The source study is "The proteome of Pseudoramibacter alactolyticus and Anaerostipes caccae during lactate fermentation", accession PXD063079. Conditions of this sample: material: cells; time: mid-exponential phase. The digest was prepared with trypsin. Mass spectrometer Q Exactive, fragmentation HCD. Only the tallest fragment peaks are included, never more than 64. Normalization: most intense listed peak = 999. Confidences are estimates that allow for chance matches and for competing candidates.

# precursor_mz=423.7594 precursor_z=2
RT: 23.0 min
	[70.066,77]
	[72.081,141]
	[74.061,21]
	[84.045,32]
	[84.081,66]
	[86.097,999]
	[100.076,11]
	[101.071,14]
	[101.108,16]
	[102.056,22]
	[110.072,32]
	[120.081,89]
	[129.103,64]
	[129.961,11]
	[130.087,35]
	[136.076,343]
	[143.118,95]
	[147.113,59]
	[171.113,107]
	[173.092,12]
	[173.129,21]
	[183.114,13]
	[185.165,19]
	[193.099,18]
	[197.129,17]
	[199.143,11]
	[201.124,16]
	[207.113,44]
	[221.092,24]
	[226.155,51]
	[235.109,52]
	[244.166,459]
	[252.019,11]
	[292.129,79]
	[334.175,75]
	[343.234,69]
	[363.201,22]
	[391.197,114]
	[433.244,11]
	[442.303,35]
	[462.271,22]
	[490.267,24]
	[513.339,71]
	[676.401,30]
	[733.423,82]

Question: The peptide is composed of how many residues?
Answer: 8 residues in total.

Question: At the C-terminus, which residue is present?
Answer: Lysine, written K.

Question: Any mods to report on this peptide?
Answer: Nope.

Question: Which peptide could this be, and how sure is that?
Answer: LGYAVVPK, secure, 99%

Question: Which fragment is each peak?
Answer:
y1: 147.113
y2: 244.166
y3: 343.234
y4: 442.303
y5: 513.339
y6: 676.401
y7: 733.423
b2: 171.113
b3: 334.175
y1-H2O: 129.103
y1-NH3: 130.087
y2-H2O: 226.155
a2: 143.118
int GY-CO: 193.099
int VP: 197.129
int VV: 199.143
int YA-CO: 207.113
int GY: 221.092
int YA: 235.109
int GYA: 292.129
int GYAV: 391.197
int YAVV: 433.244
immonium P: 70.066
immonium V: 72.081
immonium K-NH3: 84.081
immonium L/I: 86.097
immonium K: 101.108
immonium Y: 136.076

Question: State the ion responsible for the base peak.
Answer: Assignment for m/z 86.097: immonium L/I, i.e. the immonium ion of leucine or isoleucine.

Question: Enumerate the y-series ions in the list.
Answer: y1, y2, y3, y4, y5, y6 and y7.

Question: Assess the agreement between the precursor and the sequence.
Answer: Computed m/z 423.7578, giving +3.7 ppm error.

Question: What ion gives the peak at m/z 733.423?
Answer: m/z 733.423 is due to y7, that is, the last 7 residues (GYAVVPK), charge 1+.